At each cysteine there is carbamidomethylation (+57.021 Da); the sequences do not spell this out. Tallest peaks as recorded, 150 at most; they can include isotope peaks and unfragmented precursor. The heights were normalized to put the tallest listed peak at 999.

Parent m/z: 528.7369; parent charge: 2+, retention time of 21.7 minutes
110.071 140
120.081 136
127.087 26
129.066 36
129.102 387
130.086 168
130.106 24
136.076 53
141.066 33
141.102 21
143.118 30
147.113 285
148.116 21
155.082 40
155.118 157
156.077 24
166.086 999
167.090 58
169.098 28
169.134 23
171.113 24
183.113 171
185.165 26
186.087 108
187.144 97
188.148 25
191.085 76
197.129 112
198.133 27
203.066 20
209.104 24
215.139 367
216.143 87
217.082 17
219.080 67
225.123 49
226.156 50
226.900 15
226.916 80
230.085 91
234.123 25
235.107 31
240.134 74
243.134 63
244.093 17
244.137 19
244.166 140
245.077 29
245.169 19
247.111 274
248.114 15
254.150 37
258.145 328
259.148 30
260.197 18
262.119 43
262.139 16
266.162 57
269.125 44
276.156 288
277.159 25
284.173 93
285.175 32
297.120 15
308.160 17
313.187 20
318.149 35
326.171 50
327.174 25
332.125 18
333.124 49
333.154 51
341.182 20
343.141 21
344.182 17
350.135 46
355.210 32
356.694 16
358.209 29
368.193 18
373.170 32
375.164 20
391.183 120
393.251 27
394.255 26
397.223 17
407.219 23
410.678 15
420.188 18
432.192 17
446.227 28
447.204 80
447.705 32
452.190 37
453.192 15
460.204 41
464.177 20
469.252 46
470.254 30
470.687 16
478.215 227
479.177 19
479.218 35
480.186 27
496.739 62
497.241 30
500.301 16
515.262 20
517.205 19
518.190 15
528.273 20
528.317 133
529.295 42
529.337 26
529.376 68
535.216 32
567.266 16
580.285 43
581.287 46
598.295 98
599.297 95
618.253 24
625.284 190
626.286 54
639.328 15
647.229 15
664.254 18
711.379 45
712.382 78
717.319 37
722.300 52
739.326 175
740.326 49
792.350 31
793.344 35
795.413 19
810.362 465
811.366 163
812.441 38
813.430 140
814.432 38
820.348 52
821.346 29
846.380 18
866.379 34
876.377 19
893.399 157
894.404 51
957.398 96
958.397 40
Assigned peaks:
120.081,imm. F
129.102,y1-H2O
130.086,y1-NH3
130.106,y1-H2O 13C
147.113,y1
148.116,y1 13C
183.113,b2-CH4SO
247.111,b2
248.114,b2 13C
254.150,b3-CH4SO
258.145,y2-H2O
259.148,y2-H2O 13C
276.156,y2
277.159,y2 13C
318.149,b3
332.125,internal-FSD-H2O
333.124,internal-M(ox)AN
333.154,internal-ANF
350.135,internal-FSD
368.193,b4-CH4SO
373.170,y3-H2O
391.183,y3
420.188,internal-ANFS
432.192,b4
460.204,y4-H2O
464.177,internal-NFSD
470.687,y8-NH3 2+
478.215,y4
479.177,internal-FSDE
479.218,y4 13C
496.739,prec-CH4SO 2+
497.241,prec-CH4SO 2+ 13C
515.262,b5-CH4SO
625.284,y5
626.286,y5 13C
717.319,b7-CH4SO
722.300,y6-NH3
739.326,y6
740.326,y6 13C
792.350,y7-H2O
793.344,y7-NH3
810.362,y7
811.366,y7 13C
893.399,y8-CH4SO
894.404,y8-CH4SO 13C
957.398,y8
958.397,y8 13C
Match: VM(ox)ANFSDEK
P(correct): 0.99
PTMs: oxidation on M2; Elemental formula: C44H69N11O17S; Mass error: -0.1 ppm; Cleavages seen: 8 of 8; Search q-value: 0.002; Cleavage: one end was not made by the enzyme

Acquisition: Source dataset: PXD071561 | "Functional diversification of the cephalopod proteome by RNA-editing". The sample was obtained from Doryteuthis pealeii. The study examines how extensive ADAR-mediated RNA editing in the squid Doryteuthis pealeii diversifies its proteome. Recoded peptides were measured by quantitative proteomics, together with acetylation, ADP-ribosylation and ubiquitin enrichments and matching abundance runs, to assess effects on protein stability, localization, modifications and activity. The sample was digested using trypsin. The spectra come from Orbitrap Exploris 480, and fragmentation was by HCD.